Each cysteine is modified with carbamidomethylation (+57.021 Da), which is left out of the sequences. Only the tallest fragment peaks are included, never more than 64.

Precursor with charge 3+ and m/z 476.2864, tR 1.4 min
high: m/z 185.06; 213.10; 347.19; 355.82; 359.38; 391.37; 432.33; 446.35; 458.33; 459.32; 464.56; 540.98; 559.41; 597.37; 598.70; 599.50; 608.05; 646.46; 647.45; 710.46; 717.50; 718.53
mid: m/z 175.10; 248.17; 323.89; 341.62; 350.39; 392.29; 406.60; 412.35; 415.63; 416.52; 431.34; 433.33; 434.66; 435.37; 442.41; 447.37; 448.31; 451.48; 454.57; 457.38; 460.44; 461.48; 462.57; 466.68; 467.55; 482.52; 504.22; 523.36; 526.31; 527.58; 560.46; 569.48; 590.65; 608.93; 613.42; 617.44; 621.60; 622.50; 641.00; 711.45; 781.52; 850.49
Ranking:
1. LVSPEAIASLVVTK (0.99)
PTMs: none; Chemical formula: C65H115N15O20; Monoisotopic mass: 1425.8443 Da; Intensity explained: 61%; Cleavages seen: 10 of 13; Neutral mass: 1425.837 Da
Annotation:
248.17 → y2
347.19 → y3
446.35 → y4
559.41 → y5
646.46 → y6
323.89 → y6(2+)
717.50 → y7
359.38 → y7(2+)
451.48 → y9(2+)
608.05 → y12(2+)
213.10 → b2
526.31 → b5
597.37 → b6
710.46 → b7
355.82 → b7(2+)
781.52 → b8
391.37 → b8(2+)
540.98 → b11(2+)
590.65 → b12(2+)
641.00 → b13(2+)
850.49 → b9-H2O
447.37 → y4+i
560.46 → y5+i
647.45 → y6+i
711.45 → b7+i
718.53 → y7+i

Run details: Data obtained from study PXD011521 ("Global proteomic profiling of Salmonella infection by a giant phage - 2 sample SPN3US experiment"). Cleaved with trypsin. Mass spectrometer used: LTQ Orbitrap Velos. Fragment masses are of low resolution, good to about 0.5 m/z.